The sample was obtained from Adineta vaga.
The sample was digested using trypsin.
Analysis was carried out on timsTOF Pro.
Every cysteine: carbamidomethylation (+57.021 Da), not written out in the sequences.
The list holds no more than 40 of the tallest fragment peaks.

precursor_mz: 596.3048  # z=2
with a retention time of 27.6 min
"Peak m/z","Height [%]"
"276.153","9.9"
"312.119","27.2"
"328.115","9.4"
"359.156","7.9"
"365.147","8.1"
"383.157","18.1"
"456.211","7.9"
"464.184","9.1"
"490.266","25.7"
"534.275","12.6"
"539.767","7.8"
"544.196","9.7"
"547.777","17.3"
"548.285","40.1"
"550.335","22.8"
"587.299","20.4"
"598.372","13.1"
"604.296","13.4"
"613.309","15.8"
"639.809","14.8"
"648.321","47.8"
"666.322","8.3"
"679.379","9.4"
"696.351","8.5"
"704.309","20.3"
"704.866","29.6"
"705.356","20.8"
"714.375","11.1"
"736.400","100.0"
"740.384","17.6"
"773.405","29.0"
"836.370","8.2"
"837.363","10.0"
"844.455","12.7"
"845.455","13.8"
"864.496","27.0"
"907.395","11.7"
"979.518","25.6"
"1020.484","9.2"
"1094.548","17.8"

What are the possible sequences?
PDDKGEYIVR
Estimated confidence: 0.99

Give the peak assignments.
328.115: b(3); 359.156: DDK internal; 456.211: b(4); 490.266: y(8) 2+; 547.777: y(9) 2+; 550.335: y(4); 587.299: parent-H2O 2+; 679.379: y(5); 736.400: y(6); 864.496: y(7); 979.518: y(8); 1094.548: y(9)

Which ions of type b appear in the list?
b3 and b4.

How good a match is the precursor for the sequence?
The calculated m/z equals 596.3039; accordingly, the error equals +1.6 ppm.

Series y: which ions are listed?
y4, y5, y6, y7, y8 and y9.